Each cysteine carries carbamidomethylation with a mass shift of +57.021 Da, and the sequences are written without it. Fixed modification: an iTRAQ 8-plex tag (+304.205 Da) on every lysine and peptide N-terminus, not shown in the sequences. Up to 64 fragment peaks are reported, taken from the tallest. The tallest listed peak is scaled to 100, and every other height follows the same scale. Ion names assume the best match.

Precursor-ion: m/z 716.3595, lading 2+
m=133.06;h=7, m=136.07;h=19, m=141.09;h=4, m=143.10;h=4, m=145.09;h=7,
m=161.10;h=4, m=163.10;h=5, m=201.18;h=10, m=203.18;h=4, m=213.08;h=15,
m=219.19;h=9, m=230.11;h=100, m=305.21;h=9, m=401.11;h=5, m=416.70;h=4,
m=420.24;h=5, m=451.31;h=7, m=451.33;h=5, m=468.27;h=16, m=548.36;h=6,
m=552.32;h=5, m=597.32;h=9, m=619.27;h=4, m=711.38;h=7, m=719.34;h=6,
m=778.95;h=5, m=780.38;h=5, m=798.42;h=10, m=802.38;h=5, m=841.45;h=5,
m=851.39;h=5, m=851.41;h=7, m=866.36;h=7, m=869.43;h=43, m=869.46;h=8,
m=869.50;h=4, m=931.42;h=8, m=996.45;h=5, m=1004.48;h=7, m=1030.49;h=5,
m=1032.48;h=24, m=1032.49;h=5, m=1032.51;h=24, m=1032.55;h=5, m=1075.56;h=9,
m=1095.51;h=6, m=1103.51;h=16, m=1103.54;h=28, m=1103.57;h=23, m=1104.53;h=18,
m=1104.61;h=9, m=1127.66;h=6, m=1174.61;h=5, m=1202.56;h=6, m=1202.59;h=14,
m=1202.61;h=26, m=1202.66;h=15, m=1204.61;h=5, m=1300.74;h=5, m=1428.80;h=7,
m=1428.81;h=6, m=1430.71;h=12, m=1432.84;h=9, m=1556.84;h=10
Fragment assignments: 133.06 [y1], 136.07 [imm Y], 230.11 [y2], 305.21 [intact tag], 468.27 [b1], 597.32 [b2], 780.38 [b4-H2O], 851.41 [b5-H2O], 869.43 [b5], 1032.49 [b6], 1103.54 [b7], 1174.61 [a8], 1202.61 [b8]
Peptide: YENSAYAVPN
Est. probability: 99%
Elemental formula: C57[13C]7H94N15[15N]O21 | Mass error: +4.2 ppm | Intensity explained: 40% | Precursor neutral mass: 1430.704 Da

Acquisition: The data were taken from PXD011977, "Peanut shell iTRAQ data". Biological source: Arachis hypogaea. Recorded for this sample: run type: fraction series; material: shell; extract: high-pH reversed-phase peptide fraction; itraq channels: mixed treatment conditions. Protease used: trypsin. The instrument in this experiment was TripleTOF 5600.